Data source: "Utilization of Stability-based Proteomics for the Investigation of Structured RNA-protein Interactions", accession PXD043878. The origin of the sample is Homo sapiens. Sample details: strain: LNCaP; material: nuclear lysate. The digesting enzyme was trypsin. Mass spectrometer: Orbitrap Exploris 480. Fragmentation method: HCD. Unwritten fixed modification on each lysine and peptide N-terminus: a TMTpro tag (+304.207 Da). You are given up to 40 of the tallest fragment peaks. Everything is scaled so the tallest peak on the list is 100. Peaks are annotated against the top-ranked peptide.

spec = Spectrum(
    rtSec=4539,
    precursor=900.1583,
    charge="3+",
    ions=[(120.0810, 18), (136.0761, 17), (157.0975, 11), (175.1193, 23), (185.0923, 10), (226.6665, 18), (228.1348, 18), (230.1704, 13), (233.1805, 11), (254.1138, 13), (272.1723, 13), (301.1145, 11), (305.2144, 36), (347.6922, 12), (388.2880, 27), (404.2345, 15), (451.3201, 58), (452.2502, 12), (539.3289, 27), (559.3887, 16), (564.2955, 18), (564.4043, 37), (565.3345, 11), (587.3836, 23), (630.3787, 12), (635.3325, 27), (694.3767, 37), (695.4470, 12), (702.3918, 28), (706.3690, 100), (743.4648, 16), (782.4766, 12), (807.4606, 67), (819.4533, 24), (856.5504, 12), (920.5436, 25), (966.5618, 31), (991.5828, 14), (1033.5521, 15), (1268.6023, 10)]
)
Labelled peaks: 451.3201 (y1 +K); 564.4043 (y2 +L); 695.4470 (y3 +M); 782.4766 (y4 +S); 966.5618 (y6 +PS); 452.2502 (b1 +M[+15.9949]); 565.3345 (b2 +I); 694.3767 (b3 +E); 807.4606 (b4 +L); 920.5436 (b5 +L); 991.5828 (b6 +A); 630.3787 (b3-CH4SO); 743.4648 (b4-CH4SO); 856.5504 (b5-CH4SO); 301.1145 (int. ADN); 305.2144 (whole tag)
Call: M[+15.9949]IELLADNINLGDPSSMLK, probability 0.99
Mods: oxidation on M1 | Monoisotopic mass: 2697.4578 Da | Precursor mass error: -1.8 ppm | Share of listed intensity explained: 44% | Cleavages seen: 11 of 18 | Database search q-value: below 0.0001 | Source protein: HEAT repeat-containing protein 1 (HEATR1, Q9H583) | Taxon: Homo sapiens | Neutral mass: 2697.453 Da